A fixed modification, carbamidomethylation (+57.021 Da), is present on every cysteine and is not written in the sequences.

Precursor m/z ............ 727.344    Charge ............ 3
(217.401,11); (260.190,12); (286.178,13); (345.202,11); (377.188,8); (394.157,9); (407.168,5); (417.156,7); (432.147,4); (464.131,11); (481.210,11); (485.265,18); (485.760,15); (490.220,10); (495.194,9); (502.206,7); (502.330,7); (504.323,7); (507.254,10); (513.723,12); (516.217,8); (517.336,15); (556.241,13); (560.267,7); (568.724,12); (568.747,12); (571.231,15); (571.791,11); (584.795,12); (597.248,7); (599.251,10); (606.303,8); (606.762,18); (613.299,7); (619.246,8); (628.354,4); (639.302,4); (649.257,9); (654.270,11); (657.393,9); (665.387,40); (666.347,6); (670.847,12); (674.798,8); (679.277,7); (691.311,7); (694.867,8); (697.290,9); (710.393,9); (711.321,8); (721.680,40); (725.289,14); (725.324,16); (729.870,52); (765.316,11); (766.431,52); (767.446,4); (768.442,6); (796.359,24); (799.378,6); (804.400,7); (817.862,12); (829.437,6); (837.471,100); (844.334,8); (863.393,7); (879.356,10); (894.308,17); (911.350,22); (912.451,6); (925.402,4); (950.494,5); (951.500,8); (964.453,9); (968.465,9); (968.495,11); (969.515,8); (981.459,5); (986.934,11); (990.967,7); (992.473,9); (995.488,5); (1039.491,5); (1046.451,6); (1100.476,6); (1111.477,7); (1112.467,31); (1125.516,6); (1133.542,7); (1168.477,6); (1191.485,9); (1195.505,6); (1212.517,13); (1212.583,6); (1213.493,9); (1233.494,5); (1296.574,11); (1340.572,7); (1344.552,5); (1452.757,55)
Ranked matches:
1. SLDNAHSAEADTMATYEILK, 90%
Mods: none; Elemental formula: C92H146N24O35S; Monoisotopic mass: 2179.0103 Da; Share of listed intensity explained: 29%; Cleavages seen: 9 of 19; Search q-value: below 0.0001; Protein's organism: Flavobacterium johnsoniae; Observed mass: 2179.010 Da; Stretches of unproven order: S1-S7, A10-D11, E17-K20
Annotated peaks:
ion	m/z
y4	502.330
b11^2	556.241
b12^2	606.762
y5	665.387
precursor-NH3^3	721.680
b7	725.324
y6	766.431
b8	796.359
y7	837.471
b9	925.402
y8-H2O	950.494
y8-NH3	951.500
y18-H2O^2	981.459
b11	1111.477
b12-NH3	1195.505
b12	1212.517

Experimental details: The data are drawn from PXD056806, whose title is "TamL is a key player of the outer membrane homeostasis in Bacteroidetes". The biological source of the sample is Flavobacterium johnsoniae. Sample conditions: medium: CYE medium. The digestion used trypsin. MS instrument: timsTOF Pro.